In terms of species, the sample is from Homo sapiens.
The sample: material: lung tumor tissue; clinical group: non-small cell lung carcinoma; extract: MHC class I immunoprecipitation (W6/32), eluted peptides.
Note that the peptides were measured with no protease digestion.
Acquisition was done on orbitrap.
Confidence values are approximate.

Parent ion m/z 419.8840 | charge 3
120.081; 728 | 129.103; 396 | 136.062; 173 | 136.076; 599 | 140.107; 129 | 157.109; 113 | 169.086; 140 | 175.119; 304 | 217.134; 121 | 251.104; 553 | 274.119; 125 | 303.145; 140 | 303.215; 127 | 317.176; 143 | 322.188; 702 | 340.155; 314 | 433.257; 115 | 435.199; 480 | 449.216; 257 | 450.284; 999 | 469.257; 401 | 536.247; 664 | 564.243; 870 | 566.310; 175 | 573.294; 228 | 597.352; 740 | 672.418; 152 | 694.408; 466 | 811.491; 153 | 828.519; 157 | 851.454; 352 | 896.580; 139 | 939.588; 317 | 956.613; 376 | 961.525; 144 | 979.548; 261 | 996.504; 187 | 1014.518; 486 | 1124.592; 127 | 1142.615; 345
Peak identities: y2 +RK 303.215 | y3 +F 450.284 | y4 +F 597.352 | y5 +P 694.408 | y7 +RE 979.548 | y8 +Y 1142.615 | b3 +DYR 435.199 | b4 +E 564.243 | y1-18 129.103 | y3-17 433.257 | y3-17(2+) 217.134 | a2 251.104 | a4 536.247 | int(YRE) 449.216 | imm F 120.081 | imm Y 136.076
Top hit: DYREPFFRK - 99%
Chemical formula: C59H84N16O15
Theoretical neutral mass: 1256.6302 Da
Matched intensity: 58%
Bonds covered: 7 of 8
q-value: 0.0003
Protein: Ankyrin repeat domain-containing protein 11 (ANKRD11, Q6UB99)
Protein's organism: Homo sapiens
Measured neutral mass: 1256.630 Da